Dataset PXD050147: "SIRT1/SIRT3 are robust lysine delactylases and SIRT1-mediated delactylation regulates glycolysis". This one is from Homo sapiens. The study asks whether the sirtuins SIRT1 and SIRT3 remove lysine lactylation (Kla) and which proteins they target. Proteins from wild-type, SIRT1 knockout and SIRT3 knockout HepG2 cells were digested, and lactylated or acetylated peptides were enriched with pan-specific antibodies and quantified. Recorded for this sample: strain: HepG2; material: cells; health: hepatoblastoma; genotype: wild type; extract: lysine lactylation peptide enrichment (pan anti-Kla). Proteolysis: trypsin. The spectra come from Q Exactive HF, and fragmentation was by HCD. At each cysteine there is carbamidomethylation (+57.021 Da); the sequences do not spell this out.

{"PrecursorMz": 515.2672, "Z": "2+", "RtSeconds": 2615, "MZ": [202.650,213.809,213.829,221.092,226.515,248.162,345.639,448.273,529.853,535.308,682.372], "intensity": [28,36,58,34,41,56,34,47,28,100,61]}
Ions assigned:
248.162: y2
448.273: y3
535.308: y4
682.372: y5
Suggested sequence: EAFFSK[+72.0211]TK
Assignment confidence: probable
Modified residues: lactylation on K6
Molecular formula: C48H72N10O15
Theoretical neutral mass: 1028.5179 Da
Backbone bonds with an ion: 4 of 7
Protein: Lethal(3)malignant brain tumor-like protein 2 (L3MBTL2, Q969R5)
Position in protein: 100-107
Order not shown by the fragments: E1-F3, T7-K8